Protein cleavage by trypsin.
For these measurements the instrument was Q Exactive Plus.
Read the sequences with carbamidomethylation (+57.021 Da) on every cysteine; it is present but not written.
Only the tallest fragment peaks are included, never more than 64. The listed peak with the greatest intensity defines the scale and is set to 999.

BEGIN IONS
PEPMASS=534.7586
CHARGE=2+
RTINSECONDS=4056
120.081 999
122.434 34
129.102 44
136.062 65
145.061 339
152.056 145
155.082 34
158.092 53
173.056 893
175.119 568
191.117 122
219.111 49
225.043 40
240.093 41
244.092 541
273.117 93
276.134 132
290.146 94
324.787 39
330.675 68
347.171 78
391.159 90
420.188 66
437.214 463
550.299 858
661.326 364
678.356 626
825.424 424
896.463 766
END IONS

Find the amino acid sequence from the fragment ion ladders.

Precursor record: m/z 534.7586 | charge 2+ | neutral mass 1067.503 Da.

We read the y series from the C-terminus, starting from water plus a proton (19.018):
y1 175.119: +156.101 = R
y2 290.146: +115.027 = D
y3 437.214: +147.068 = F
y4 550.299: +113.085 = L/I
y5 678.356: +128.057 = Q
y6 825.424: +147.068 = F
y7 896.463: +71.039 = A
The last y ion falls 172.05 short of MH+, which corresponds to possibly D + G

b series, N-terminal end first, starting from the mass of a proton (1.007):
b? 173.056: +172.049 = possibly D + G
b? 244.092: +71.036 = A
b? 391.159: +147.067 = F

Reading, N- to C-terminus: [gap 172.049]AFQLFDR (unresolved stretches are given as masses). L stands for leucine or isoleucine, which have the same mass.

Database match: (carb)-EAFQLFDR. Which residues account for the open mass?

The gap of 172.049 is (carb)-E, calculated 172.048.
Calculated mass 1067.504 Da; observed 1067.503 Da.

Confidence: 90%
Fragment ions: 120.081 is imm. F, 145.061 is a1, 158.092 is y1-NH3, 173.056 is b1, 175.119 is y1, 191.117 is internal-AF-CO, 219.111 is internal-AF, 244.092 is b2, 273.117 is y2-NH3, 276.134 is internal-FQ, 290.146 is y2, 330.675 is y5-H2O^2+, 347.171 is internal-AFQ, 391.159 is b3, 420.188 is y3-NH3, 437.214 is y3, 550.299 is y4, 661.326 is y5-NH3, 678.356 is y5, 825.424 is y6, 896.463 is y7